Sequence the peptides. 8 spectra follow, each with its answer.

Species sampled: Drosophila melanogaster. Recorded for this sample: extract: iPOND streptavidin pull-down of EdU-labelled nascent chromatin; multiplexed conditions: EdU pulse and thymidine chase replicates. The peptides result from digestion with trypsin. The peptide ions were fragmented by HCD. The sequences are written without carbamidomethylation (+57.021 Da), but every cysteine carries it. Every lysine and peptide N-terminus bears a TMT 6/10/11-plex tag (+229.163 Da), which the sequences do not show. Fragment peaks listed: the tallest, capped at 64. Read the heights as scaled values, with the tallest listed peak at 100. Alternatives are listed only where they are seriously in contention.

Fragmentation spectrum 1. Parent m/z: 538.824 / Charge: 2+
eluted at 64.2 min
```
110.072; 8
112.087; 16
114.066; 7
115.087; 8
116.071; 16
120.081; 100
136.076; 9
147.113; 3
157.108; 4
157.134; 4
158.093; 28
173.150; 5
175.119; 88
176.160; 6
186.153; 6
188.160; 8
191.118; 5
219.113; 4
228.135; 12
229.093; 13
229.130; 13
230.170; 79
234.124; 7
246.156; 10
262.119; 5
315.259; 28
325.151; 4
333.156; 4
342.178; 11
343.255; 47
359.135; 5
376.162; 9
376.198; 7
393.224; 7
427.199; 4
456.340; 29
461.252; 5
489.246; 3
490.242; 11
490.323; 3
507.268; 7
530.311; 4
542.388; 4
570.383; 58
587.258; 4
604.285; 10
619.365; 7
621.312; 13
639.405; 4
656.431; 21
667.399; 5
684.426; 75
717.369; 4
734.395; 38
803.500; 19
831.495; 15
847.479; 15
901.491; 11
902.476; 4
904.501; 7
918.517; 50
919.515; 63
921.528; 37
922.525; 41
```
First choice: ILNNFAR (confidence 0.99)
Fragment ions:
```
110.072; 8 ?
112.087; 16 imm R-NH3
114.066; 7 ?
115.087; 8 ?
116.071; 16 ?
120.081; 100 imm F
136.076; 9 ?
147.113; 3 ?
157.108; 4 y1-H2O
157.134; 4 ?
158.093; 28 y1-NH3
173.150; 5 ?
175.119; 88 y1
176.160; 6 ?
186.153; 6 ?
188.160; 8 ?
191.118; 5 internal FA-CO
219.113; 4 internal FA
228.135; 12 internal LN
229.093; 13 internal NN
229.130; 13 y2-NH3
230.170; 79 tag ion
234.124; 7 internal NF-CO
246.156; 10 y2
262.119; 5 internal NF
315.259; 28 a1
325.151; 4 ?
333.156; 4 internal NFA
342.178; 11 internal LNN
343.255; 47 b1
359.135; 5 ?
376.162; 9 internal NNF
376.198; 7 y3-NH3
393.224; 7 y3
427.199; 4 ?
456.340; 29 b2
461.252; 5 ?
489.246; 3 internal LNNF
490.242; 11 y4-NH3
490.323; 3 ?
507.268; 7 y4
530.311; 4 parent-NH3 2+
542.388; 4 a3
570.383; 58 b3
587.258; 4 ?
604.285; 10 y5-NH3
619.365; 7 ?
621.312; 13 y5
639.405; 4 ?
656.431; 21 a4
667.399; 5 b4-NH3
684.426; 75 b4
717.369; 4 y6-NH3
734.395; 38 y6
803.500; 19 a5
831.495; 15 b5
847.479; 15 ?
901.491; 11 ?
902.476; 4 ?
904.501; 7 ?
918.517; 50 ?
919.515; 63 ?
921.528; 37 ?
922.525; 41 ?
```

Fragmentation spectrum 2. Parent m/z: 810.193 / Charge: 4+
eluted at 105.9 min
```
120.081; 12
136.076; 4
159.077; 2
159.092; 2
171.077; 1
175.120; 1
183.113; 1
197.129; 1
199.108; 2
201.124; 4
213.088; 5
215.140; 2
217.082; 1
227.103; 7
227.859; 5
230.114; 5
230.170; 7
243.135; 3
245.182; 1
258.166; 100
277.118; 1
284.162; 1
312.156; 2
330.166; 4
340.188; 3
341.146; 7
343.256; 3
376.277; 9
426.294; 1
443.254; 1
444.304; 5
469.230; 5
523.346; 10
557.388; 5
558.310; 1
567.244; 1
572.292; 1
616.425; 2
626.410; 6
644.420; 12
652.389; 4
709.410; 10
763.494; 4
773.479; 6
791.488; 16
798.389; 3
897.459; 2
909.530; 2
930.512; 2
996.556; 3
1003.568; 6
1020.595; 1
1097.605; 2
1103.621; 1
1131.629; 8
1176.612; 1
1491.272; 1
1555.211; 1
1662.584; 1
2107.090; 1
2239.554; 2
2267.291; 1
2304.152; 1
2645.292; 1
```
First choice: ITLSFPDQPELESLEVLTSVTGEFK (confidence 0.99)
Fragment ions:
```
120.081; 12 imm F
136.076; 4 ?
159.077; 2 ?
159.092; 2 ?
171.077; 1 ?
175.120; 1 ?
183.113; 1 ?
197.129; 1 ?
199.108; 2 ?
201.124; 4 ?
213.088; 5 ?
215.140; 2 ?
217.082; 1 ?
227.103; 7 ?
227.859; 5 ?
230.114; 5 ?
230.170; 7 tag ion
243.135; 3 ?
245.182; 1 ?
258.166; 100 ?
277.118; 1 ?
284.162; 1 ?
312.156; 2 internal LES-H2O
330.166; 4 internal LES
340.188; 3 internal PEL
341.146; 7 internal PDQ
343.256; 3 b1
376.277; 9 y1
426.294; 1 b2-H2O
443.254; 1 internal LESL
444.304; 5 b2
469.230; 5 internal PELE
523.346; 10 y2
557.388; 5 b3
558.310; 1 ?
567.244; 1 internal PDQPE
572.292; 1 ?
616.425; 2 a4
626.410; 6 b4-H2O
644.420; 12 b4
652.389; 4 y3
709.410; 10 y4
763.494; 4 a5
773.479; 6 b5-H2O
791.488; 16 b5
798.389; 3 ?
897.459; 2 ?
909.530; 2 y6
930.512; 2 ?
996.556; 3 y7
1003.568; 6 b7
1020.595; 1 ?
1097.605; 2 y8
1103.621; 1 ?
1131.629; 8 b8
1176.612; 1 ?
1491.272; 1 ?
1555.211; 1 ?
1662.584; 1 ?
2107.090; 1 ?
2239.554; 2 ?
2267.291; 1 ?
2304.152; 1 ?
2645.292; 1 ?
```

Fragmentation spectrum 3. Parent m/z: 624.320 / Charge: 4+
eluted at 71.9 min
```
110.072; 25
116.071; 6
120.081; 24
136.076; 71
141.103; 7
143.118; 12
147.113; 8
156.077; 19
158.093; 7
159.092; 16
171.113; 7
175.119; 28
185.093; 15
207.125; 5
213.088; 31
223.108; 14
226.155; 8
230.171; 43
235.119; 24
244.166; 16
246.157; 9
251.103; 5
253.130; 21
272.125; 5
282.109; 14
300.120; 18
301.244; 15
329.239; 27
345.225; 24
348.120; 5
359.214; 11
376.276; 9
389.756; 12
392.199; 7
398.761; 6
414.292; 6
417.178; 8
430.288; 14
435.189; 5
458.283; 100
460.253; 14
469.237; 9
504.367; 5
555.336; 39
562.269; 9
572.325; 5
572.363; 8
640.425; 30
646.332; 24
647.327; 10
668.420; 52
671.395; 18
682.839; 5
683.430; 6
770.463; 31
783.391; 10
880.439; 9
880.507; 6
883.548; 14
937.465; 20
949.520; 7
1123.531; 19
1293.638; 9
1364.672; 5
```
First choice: VEPLPDSYAGLGEGPHWDVAR (confidence 0.99)
Fragment ions:
```
110.072; 25 imm H
116.071; 6 ?
120.081; 24 ?
136.076; 71 imm Y
141.103; 7 ?
143.118; 12 internal GL-CO
147.113; 8 ?
156.077; 19 ?
158.093; 7 y1-NH3
159.092; 16 imm W
171.113; 7 internal GL
175.119; 28 y1
185.093; 15 internal PD-CO
207.125; 5 internal PH-CO
213.088; 31 internal PD
223.108; 14 internal SY-CO
226.155; 8 ?
230.171; 43 tag ion
235.119; 24 internal PH
244.166; 16 ?
246.157; 9 y2
251.103; 5 internal SY
253.130; 21 ?
272.125; 5 ?
282.109; 14 internal PDS-H2O
300.120; 18 internal PDS
301.244; 15 a1
329.239; 27 b1
345.225; 24 y3
348.120; 5 ?
359.214; 11 ?
376.276; 9 ?
389.756; 12 ?
392.199; 7 y6 2+
398.761; 6 ?
414.292; 6 ?
417.178; 8 ?
430.288; 14 a2
435.189; 5 ?
458.283; 100 b2
460.253; 14 y4
469.237; 9 y8 2+
504.367; 5 ?
555.336; 39 b3
562.269; 9 y10 2+
572.325; 5 ?
572.363; 8 ?
640.425; 30 a4
646.332; 24 y5
647.327; 10 y12 2+
668.420; 52 b4
671.395; 18 ?
682.839; 5 y13 2+
683.430; 6 ?
770.463; 31 ?
783.391; 10 y6
880.439; 9 y7
880.507; 6 b6
883.548; 14 ?
937.465; 20 y8
949.520; 7 b7-H2O
1123.531; 19 y10
1293.638; 9 y12
1364.672; 5 y13
```

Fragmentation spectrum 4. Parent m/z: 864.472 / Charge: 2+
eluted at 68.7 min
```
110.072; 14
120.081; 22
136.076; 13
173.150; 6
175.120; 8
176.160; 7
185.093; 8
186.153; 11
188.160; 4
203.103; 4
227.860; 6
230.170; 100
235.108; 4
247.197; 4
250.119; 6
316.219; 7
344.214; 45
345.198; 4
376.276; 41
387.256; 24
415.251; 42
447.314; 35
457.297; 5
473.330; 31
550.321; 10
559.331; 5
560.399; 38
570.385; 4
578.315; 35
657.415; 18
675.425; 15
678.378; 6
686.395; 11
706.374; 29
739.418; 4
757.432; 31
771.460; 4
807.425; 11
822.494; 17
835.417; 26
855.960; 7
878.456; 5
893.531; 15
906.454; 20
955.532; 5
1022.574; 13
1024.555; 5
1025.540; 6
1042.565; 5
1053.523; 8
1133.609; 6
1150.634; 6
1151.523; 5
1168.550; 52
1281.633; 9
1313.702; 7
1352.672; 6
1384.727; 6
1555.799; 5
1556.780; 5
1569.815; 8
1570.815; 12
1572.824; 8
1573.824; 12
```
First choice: NAYQEAFDIAK (confidence 0.99)
Fragment ions:
```
110.072; 14 ?
120.081; 22 imm F
136.076; 13 imm Y
173.150; 6 ?
175.120; 8 ?
176.160; 7 ?
185.093; 8 ?
186.153; 11 ?
188.160; 4 ?
203.103; 4 ?
227.860; 6 ?
230.170; 100 tag ion
235.108; 4 internal AY
247.197; 4 ?
250.119; 6 ?
316.219; 7 a1
344.214; 45 b1
345.198; 4 ?
376.276; 41 y1
387.256; 24 a2
415.251; 42 b2
447.314; 35 y2
457.297; 5 ?
473.330; 31 ?
550.321; 10 a3
559.331; 5 ?
560.399; 38 y3
570.385; 4 ?
578.315; 35 b3
657.415; 18 y4-H2O
675.425; 15 y4
678.378; 6 a4
686.395; 11 ?
706.374; 29 b4
739.418; 4 ?
757.432; 31 ?
771.460; 4 ?
807.425; 11 a5
822.494; 17 y5
835.417; 26 b5
855.960; 7 parent-NH3 2+
878.456; 5 a6
893.531; 15 y6
906.454; 20 b6
955.532; 5 ?
1022.574; 13 y7
1024.555; 5 ?
1025.540; 6 ?
1042.565; 5 ?
1053.523; 8 b7
1133.609; 6 y8-NH3
1150.634; 6 y8
1151.523; 5 b8-NH3
1168.550; 52 b8
1281.633; 9 b9
1313.702; 7 y9
1352.672; 6 b10
1384.727; 6 y10
1555.799; 5 ?
1556.780; 5 ?
1569.815; 8 ?
1570.815; 12 ?
1572.824; 8 ?
1573.824; 12 ?
```

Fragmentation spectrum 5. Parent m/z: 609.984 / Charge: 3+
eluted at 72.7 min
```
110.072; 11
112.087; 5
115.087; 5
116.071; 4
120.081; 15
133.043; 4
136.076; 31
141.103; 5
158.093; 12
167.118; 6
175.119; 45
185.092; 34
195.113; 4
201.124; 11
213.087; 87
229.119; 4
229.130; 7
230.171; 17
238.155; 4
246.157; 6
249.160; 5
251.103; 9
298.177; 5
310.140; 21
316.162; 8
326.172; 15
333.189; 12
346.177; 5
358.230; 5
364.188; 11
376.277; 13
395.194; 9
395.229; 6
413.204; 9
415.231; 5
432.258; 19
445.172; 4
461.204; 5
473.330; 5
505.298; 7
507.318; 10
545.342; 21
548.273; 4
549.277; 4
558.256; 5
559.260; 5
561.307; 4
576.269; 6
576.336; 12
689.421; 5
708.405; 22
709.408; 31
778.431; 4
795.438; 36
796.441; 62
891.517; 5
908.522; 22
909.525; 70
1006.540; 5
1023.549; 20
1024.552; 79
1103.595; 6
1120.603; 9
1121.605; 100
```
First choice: QFAICDDELMK (confidence 0.90)
Fragment ions:
```
110.072; 11 ?
112.087; 5 ?
115.087; 5 ?
116.071; 4 ?
120.081; 15 imm F
133.043; 4 imm C(cam)
136.076; 31 ?
141.103; 5 ?
158.093; 12 ?
167.118; 6 ?
175.119; 45 ?
185.092; 34 ?
195.113; 4 ?
201.124; 11 ?
213.087; 87 ?
229.119; 4 ?
229.130; 7 ?
230.171; 17 tag ion
238.155; 4 ?
246.157; 6 ?
249.160; 5 ?
251.103; 9 ?
298.177; 5 ?
310.140; 21 ?
316.162; 8 ?
326.172; 15 ?
333.189; 12 ?
346.177; 5 ?
358.230; 5 b1
364.188; 11 ?
376.277; 13 y1
395.194; 9 ?
395.229; 6 ?
413.204; 9 ?
415.231; 5 ?
432.258; 19 ?
445.172; 4 ?
461.204; 5 ?
473.330; 5 ?
505.298; 7 b2
507.318; 10 y2
545.342; 21 ?
548.273; 4 ?
549.277; 4 ?
558.256; 5 ?
559.260; 5 ?
561.307; 4 ?
576.269; 6 ?
576.336; 12 b3
689.421; 5 b4
708.405; 22 ?
709.408; 31 ?
778.431; 4 ?
795.438; 36 ?
796.441; 62 ?
891.517; 5 ?
908.522; 22 ?
909.525; 70 ?
1006.540; 5 ?
1023.549; 20 ?
1024.552; 79 ?
1103.595; 6 ?
1120.603; 9 ?
1121.605; 100 ?
```

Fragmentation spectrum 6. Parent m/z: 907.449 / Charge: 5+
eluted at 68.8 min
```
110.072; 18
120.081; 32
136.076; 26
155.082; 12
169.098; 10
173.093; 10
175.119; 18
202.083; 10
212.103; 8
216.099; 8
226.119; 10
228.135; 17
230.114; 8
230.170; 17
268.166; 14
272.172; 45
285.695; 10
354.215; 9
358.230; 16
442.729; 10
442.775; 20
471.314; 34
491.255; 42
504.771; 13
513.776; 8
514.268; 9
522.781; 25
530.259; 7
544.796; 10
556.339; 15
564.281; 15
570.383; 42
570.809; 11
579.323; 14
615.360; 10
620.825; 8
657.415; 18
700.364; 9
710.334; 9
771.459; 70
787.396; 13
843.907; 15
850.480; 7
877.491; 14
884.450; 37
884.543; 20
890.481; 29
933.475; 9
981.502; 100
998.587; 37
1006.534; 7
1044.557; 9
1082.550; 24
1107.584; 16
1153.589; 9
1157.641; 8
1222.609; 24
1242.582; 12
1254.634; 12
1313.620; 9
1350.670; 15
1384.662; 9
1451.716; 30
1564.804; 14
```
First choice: QIVSNLNLSATNSYNDQLM[+15.9949]HSSQVNFQTATPPSAVEEPR (confidence 0.90)
Fragment ions:
```
110.072; 18 imm H
120.081; 32 imm F
136.076; 26 imm Y
155.082; 12 internal AT-H2O
169.098; 10 ?
173.093; 10 internal AT
175.119; 18 y1
202.083; 10 internal SN
212.103; 8 internal QT-H2O
216.099; 8 internal TN
226.119; 10 ?
228.135; 17 internal NL
230.114; 8 internal QT
230.170; 17 tag ion
268.166; 14 ?
272.172; 45 y2
285.695; 10 ?
354.215; 9 ?
358.230; 16 b1
442.729; 10 y8 2+
442.775; 20 ?
471.314; 34 b2
491.255; 42 y9 2+
504.771; 13 ?
513.776; 8 ?
514.268; 9 ?
522.781; 25 ?
530.259; 7 y4
544.796; 10 ?
556.339; 15 ?
564.281; 15 ?
570.383; 42 b3
570.809; 11 ?
579.323; 14 ?
615.360; 10 ?
620.825; 8 ?
657.415; 18 b4
700.364; 9 y6
710.334; 9 ?
771.459; 70 b5
787.396; 13 y7
843.907; 15 ?
850.480; 7 ?
877.491; 14 ?
884.450; 37 y8
884.543; 20 b6
890.481; 29 ?
933.475; 9 ?
981.502; 100 y9
998.587; 37 b7
1006.534; 7 ?
1044.557; 9 ?
1082.550; 24 y10
1107.584; 16 ?
1153.589; 9 y11
1157.641; 8 ?
1222.609; 24 ?
1242.582; 12 ?
1254.634; 12 y12
1313.620; 9 ?
1350.670; 15 ?
1384.662; 9 ?
1451.716; 30 ?
1564.804; 14 ?
```

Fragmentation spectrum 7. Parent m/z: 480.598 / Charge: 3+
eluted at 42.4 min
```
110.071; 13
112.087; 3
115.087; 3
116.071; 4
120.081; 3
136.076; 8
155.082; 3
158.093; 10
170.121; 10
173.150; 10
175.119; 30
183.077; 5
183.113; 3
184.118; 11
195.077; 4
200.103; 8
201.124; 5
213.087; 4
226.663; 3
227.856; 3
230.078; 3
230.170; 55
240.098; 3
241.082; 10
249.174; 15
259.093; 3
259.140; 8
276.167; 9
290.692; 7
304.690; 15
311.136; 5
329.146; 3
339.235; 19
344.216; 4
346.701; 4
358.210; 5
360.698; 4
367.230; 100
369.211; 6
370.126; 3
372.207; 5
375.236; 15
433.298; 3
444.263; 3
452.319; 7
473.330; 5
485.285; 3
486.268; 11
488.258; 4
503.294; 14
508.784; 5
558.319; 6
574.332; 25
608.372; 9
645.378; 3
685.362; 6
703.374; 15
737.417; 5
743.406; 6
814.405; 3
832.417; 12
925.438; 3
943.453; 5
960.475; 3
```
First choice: HIQEEAQVTR (confidence 0.99)
Fragment ions:
```
110.071; 13 imm H
112.087; 3 imm R-NH3
115.087; 3 ?
116.071; 4 ?
120.081; 3 ?
136.076; 8 ?
155.082; 3 ?
158.093; 10 y1-NH3
170.121; 10 ?
173.150; 10 ?
175.119; 30 y1
183.077; 5 ?
183.113; 3 internal VT-H2O
184.118; 11 b1 2+
195.077; 4 ?
200.103; 8 internal AQ
201.124; 5 internal VT
213.087; 4 ?
226.663; 3 ?
227.856; 3 ?
230.078; 3 ?
230.170; 55 tag ion
240.098; 3 ?
241.082; 10 internal EE-H2O
249.174; 15 ?
259.093; 3 internal EE
259.140; 8 y2-NH3
276.167; 9 y2
290.692; 7 ?
304.690; 15 b3 2+
311.136; 5 internal EAQ-H2O
329.146; 3 internal EAQ
339.235; 19 a1
344.216; 4 ?
346.701; 4 ?
358.210; 5 y3-NH3
360.698; 4 b4-NH3 2+
367.230; 100 b1
369.211; 6 b4 2+
370.126; 3 ?
372.207; 5 ?
375.236; 15 y3
433.298; 3 ?
444.263; 3 ?
452.319; 7 a2
473.330; 5 ?
485.285; 3 y4-H2O
486.268; 11 y4-NH3
488.258; 4 ?
503.294; 14 y4
508.784; 5 ?
558.319; 6 ?
574.332; 25 y5
608.372; 9 b3
645.378; 3 ?
685.362; 6 y6-H2O
703.374; 15 y6
737.417; 5 b4
743.406; 6 ?
814.405; 3 y7-H2O
832.417; 12 y7
925.438; 3 ?
943.453; 5 y8-NH3
960.475; 3 y8
```

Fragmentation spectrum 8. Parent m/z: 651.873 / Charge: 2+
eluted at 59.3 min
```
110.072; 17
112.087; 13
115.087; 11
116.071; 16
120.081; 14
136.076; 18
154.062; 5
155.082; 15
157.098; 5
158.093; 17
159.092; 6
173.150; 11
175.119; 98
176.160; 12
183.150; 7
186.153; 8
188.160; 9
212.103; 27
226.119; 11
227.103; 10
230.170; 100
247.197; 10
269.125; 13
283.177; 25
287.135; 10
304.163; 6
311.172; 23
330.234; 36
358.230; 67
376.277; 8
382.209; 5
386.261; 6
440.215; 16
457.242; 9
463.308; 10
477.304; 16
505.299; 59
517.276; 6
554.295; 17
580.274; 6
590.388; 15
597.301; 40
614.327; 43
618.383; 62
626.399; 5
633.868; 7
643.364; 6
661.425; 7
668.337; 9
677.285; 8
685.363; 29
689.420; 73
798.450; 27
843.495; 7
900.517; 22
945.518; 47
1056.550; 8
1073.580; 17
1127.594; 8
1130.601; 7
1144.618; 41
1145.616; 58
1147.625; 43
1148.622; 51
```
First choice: QFLAPGGVER (confidence 0.99)
Fragment ions:
```
110.072; 17 ?
112.087; 13 imm R-NH3
115.087; 11 ?
116.071; 16 ?
120.081; 14 imm F
136.076; 18 ?
154.062; 5 ?
155.082; 15 internal PG
157.098; 5 internal GV
158.093; 17 y1-NH3
159.092; 6 ?
173.150; 11 ?
175.119; 98 y1
176.160; 12 ?
183.150; 7 ?
186.153; 8 ?
188.160; 9 ?
212.103; 27 internal PGG
226.119; 11 internal APG
227.103; 10 ?
230.170; 100 tag ion
247.197; 10 ?
269.125; 13 ?
283.177; 25 ?
287.135; 10 y2-NH3
304.163; 6 y2
311.172; 23 internal PGGV
330.234; 36 a1
358.230; 67 b1
376.277; 8 ?
382.209; 5 ?
386.261; 6 ?
440.215; 16 internal PGGVE
457.242; 9 ?
463.308; 10 ?
477.304; 16 a2
505.299; 59 b2
517.276; 6 y5
554.295; 17 ?
580.274; 6 ?
590.388; 15 a3
597.301; 40 y6-NH3
614.327; 43 y6
618.383; 62 b3
626.399; 5 ?
633.868; 7 ?
643.364; 6 parent-NH3 2+
661.425; 7 a4
668.337; 9 y7-NH3
677.285; 8 ?
685.363; 29 y7
689.420; 73 b4
798.450; 27 y8
843.495; 7 b6
900.517; 22 b7
945.518; 47 y9
1056.550; 8 ?
1073.580; 17 ?
1127.594; 8 ?
1130.601; 7 ?
1144.618; 41 ?
1145.616; 58 ?
1147.625; 43 ?
1148.622; 51 ?
```